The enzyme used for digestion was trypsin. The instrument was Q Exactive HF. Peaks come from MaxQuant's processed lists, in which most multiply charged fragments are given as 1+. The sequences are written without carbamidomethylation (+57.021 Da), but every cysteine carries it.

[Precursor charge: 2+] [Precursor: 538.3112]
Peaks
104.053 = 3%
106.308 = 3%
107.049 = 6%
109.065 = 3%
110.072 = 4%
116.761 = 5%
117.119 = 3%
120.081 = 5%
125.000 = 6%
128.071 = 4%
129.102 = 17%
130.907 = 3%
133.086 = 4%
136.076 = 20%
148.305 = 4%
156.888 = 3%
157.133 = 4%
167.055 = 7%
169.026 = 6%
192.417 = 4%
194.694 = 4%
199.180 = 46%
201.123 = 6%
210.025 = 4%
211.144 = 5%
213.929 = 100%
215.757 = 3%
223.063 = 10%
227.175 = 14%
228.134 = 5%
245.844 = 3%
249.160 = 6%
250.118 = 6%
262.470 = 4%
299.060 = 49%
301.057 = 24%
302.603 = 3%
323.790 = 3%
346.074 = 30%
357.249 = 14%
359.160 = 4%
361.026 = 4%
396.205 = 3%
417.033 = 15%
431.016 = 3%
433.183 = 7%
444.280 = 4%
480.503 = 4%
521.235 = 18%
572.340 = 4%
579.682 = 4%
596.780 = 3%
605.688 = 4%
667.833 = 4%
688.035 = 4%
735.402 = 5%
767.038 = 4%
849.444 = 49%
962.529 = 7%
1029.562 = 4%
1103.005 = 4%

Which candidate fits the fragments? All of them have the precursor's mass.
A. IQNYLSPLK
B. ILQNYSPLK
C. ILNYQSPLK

C = ILNYQSPLK.

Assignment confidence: 0.99
Labelled peaks:
y3	357.249
y4	444.280
y5	572.340
y6	735.402
y7	849.444
y8	962.529
b2	227.175
y1-18	129.102
a2	199.180
immonium Y	136.076